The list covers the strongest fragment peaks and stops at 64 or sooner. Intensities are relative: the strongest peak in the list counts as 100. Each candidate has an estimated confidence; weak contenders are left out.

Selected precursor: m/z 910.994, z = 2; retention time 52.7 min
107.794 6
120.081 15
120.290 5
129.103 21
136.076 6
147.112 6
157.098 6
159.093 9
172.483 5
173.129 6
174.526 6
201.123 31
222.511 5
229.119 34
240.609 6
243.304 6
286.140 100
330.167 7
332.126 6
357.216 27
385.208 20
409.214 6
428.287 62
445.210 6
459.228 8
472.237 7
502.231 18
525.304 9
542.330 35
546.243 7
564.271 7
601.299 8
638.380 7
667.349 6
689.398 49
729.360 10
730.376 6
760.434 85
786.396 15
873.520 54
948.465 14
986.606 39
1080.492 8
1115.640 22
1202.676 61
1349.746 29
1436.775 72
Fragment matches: 147.11 [y1], 428.29 [y4], 542.33 [y5], 689.40 [y6], 760.43 [y7], 873.52 [y8], 986.61 [y9], 1115.64 [y10], 1202.68 [y11], 1349.75 [y12], 1436.78 [y13], 229.12 [b2], 286.14 [b3], 385.21 [b4], 472.24 [b5], 948.47 [b9], 129.10 [y1-H2O], 525.30 [y5-NH3], 601.30 [b6-H2O], 201.12 [a2], 357.22 [a4], 157.10 [int. GV], 330.17 [int. SEL], 120.08 [imm F]
ID: DLGVSFSELIAFNPALK
Confidence in the match: 99%
Next best: -
Theoretical neutral mass: 1819.9720 Da | Intensity explained: 82% | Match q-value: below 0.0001 | Protein match: Peptidoglycan-binding lysin domain protein (Celly_0224, F0RH21) | Protein positions: 392-408 | Protein's organism: Cellulophaga lytica | Order taken from the database: D1-L2, P14-L16

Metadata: Species in the dataset: Cellulophaga lytica and Pseudosulfitobacter pseudonitzschiae. Sample conditions: material: cells from agar colonies; medium: RMAR agar (1.2% agar). The proteins had been digested by trypsin. Tandem mass spectra were obtained on Orbitrap Exploris 480 by means of HCD fragmentation.